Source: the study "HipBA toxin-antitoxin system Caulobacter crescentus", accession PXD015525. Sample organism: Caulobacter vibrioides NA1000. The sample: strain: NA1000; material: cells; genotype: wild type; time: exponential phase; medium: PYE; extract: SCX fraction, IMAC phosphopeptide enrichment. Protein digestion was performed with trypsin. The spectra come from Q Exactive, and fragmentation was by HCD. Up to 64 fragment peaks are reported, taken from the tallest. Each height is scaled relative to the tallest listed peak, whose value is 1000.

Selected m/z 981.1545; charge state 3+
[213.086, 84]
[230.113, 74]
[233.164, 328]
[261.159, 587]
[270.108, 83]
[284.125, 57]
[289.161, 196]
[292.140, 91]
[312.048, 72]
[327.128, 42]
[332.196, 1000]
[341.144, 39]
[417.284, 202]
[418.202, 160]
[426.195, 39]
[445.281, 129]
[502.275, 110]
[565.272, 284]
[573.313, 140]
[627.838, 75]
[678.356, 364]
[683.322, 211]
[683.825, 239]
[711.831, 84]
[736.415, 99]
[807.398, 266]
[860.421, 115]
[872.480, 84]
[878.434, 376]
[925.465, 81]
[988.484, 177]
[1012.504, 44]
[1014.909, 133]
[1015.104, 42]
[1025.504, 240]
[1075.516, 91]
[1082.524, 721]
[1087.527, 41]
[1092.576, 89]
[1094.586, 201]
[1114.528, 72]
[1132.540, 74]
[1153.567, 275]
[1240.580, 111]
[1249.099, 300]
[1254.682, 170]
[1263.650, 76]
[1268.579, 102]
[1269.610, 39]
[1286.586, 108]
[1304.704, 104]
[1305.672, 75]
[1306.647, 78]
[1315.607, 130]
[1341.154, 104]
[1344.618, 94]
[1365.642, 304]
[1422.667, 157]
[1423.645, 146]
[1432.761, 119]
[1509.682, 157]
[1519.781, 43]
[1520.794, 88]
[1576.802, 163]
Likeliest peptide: IFAIPGHPIAGTEQSGPDAGFAELFENR
Confidence: near certain
Elemental formula: C133H197N35O41
Monoisotopic mass: 2940.4406 Da
Explained intensity: 78%
Bond coverage: 18 of 27
Protein: prephenate dehydrogenase (CCNA_02307, A0A0H3CA35)
Position in protein: 120-147
Precursor neutral mass: 2940.442 Da
Residues the ladder does not order: I1-F2, P5-H7, P8-E13, N27-R28
Fragment assignments:
| m/z | ion |
|---|---|
| 289.16 | y2 +NR |
| 418.20 | y3 +E |
| 565.27 | y4 +F |
| 678.36 | y5 +L |
| 807.40 | y6 +E |
| 878.43 | y7 +A |
| 1025.50 | y8 +F |
| 1082.52 | y9 +G |
| 1153.57 | y10 +A |
| 1268.58 | y11 +D |
| 1365.64 | y12 +P |
| 683.32 | y12++ |
| 1422.67 | y13 +G |
| 711.83 | y13++ |
| 1509.68 | y14 +S |
| 1249.10 | y24++ |
| 1341.15 | y26++ +AI |
| 261.16 | b2 +IF |
| 332.20 | b3 +A |
| 445.28 | b4 +I |
| 736.42 | b7 +PGH |
| 1304.70 | b13 |
| 1432.76 | b14 +Q |
| 1519.78 | b15 +S |
| 1576.80 | b16 +G |
| 1132.54 | b23++ |
| 860.42 | y7-H2O |
| 1240.58 | y24-NH3++ |
| 233.16 | a2 |
| 417.28 | a4 |
| 213.09 | PD internal |
| 230.11 | AGT internal |
| 270.11 | GPD internal |
| 284.13 | PDA internal |
| 292.14 | PGH internal |
| 341.14 | GPDA internal |
| 502.28 | PGHPI internal |
| 573.31 | PGHPIA internal |
| 683.83 | y12++ M+1 |